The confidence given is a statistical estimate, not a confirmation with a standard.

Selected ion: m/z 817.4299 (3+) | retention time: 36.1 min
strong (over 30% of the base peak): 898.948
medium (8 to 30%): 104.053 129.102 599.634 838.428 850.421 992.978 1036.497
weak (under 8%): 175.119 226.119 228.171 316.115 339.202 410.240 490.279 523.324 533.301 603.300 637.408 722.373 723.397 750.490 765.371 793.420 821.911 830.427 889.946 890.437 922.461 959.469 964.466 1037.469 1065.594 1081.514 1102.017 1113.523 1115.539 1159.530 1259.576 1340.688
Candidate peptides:
1) GTKDLDKTILDTNLEAAYEIAR: 0.60
2) none of these: 0.40
Measured neutral mass: 2449.268 Da
Labelled peaks:
  175.119 y1
  722.373 y6
  793.420 y7
  922.461 y8
  838.428 y15-NH3++
Probably co-isolated: VKPGAIAIAEDMSGMPGLCRPVDEGGIGFSHR, charge 4, m/z 817.65; its peaks: b2 228.171, y5 603.300, b8 750.490, y8 830.427, y9 959.469, b11 1065.594, b14 1340.688

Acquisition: Sample source (organism): Akkermansia muciniphila ATCC BAA-835. Sample details: strain: MucT (ATCC BAA-835); material: cells; medium: basal medium; treatment: vehicle control; time: 21 h. Protease: trypsin. Spectra from Orbitrap Exploris 480, fragmentation method HCD.